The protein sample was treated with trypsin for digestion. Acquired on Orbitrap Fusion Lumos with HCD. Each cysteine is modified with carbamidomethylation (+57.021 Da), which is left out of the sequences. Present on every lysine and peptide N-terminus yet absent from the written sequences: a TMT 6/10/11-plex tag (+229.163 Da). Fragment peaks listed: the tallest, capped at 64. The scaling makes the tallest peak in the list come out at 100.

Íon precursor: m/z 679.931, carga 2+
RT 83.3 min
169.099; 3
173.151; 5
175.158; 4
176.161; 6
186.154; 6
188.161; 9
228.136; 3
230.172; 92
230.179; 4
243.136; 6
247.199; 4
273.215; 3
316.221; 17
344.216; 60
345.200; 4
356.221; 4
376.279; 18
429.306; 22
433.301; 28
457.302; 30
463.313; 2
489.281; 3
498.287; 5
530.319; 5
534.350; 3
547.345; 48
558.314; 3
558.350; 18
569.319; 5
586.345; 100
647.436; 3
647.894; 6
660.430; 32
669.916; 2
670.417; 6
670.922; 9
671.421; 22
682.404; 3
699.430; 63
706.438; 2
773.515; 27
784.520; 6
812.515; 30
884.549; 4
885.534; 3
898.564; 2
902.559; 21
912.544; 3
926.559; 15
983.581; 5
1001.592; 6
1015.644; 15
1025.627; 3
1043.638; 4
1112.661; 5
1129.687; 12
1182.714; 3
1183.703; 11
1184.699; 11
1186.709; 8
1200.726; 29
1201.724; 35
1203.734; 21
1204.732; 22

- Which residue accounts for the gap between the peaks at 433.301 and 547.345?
  The spacing comes out at 114.044. That corresponds to asparagine (N), residue mass 114.043.

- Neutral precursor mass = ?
  1357.847 Da, from (m/z − 1.00728) × 2.

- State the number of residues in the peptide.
  A total of 8 residues.

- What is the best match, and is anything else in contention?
  1. NLELINGK 99%

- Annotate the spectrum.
  376.28: y1; 433.30: y2; 547.35: y3; 660.43: y4; 773.52: y5; 902.56: y6; 1015.64: y7; 344.22: b1; 457.30: b2; 586.35: b3; 699.43: b4; 812.52: b5; 926.56: b6; 983.58: b7; 530.32: y3-NH3; 884.55: y6-H2O; 885.53: y6-NH3; 569.32: b3-NH3; 682.40: b4-NH3; 316.22: a1; 429.31: a2; 558.35: a3; 784.52: a5; 898.56: a6; 670.92: p-H2O++; 671.42: p-NH3++; 228.14: int IN; 243.14: int LE; 356.22: int LEL; 230.17: whole tag

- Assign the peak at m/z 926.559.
  The peak at m/z 926.559 is the ion b6, which here means the first 6 residues (NLELIN), charge 1+.

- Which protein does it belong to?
  Putative ATP-dependent helicase (Dhaf_4009, B8FT03), residues 668 to 675.

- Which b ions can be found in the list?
  b1, b2, b3, b4, b5, b6 and b7.